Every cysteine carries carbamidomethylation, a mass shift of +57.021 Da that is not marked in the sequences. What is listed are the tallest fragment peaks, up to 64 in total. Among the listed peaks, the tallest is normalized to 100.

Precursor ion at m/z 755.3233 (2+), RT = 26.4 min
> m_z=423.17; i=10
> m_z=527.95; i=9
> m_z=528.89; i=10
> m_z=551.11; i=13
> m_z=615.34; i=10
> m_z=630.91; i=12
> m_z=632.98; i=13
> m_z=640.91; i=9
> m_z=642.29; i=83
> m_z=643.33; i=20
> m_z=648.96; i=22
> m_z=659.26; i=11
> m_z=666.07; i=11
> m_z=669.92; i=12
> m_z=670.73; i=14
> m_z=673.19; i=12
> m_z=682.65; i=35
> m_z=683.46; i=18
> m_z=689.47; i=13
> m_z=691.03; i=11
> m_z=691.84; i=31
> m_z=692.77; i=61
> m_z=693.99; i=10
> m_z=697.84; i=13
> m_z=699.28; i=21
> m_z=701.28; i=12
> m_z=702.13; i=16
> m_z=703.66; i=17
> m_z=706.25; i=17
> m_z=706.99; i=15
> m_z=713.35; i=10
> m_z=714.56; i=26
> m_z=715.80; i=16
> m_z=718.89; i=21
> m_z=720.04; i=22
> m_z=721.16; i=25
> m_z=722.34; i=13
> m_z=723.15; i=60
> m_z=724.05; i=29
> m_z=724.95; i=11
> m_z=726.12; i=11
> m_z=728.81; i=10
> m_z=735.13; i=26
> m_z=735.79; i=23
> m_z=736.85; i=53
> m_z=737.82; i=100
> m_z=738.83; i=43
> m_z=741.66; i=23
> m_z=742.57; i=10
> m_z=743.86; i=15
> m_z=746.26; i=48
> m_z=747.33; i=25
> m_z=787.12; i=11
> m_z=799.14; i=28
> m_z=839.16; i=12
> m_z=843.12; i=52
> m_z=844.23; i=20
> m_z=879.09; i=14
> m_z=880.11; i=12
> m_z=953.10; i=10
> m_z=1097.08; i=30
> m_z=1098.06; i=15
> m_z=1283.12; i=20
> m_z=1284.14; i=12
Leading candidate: LLGEGSDDGDGAM[Oxidation]EK (almost certain)
Calculated mass: 1508.6301 Da
Explained intensity: 26%
Backbone bonds with an ion: 6 of 14
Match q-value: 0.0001
Order not shown by the fragments: G3-E4, G5-S6, G11-K15
What each peak is: [(551.11, "y5"), (642.29, "y13^2"), (648.96, "y6-17"), (666.07, "y6"), (723.15, "y7"), (724.05, "y7 iso1"), (746.26, "prec-18^2"), (787.12, "b8"), (953.10, "y9"), (1097.08, "y11"), (1098.06, "y11 iso1"), (1283.12, "y13"), (1284.14, "y13 iso1")]

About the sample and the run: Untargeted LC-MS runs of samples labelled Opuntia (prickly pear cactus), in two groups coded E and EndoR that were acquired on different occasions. Digestion was done with trypsin. Fragmentation | CID. Low-resolution MS/MS; allow 0.5 m/z on fragment masses.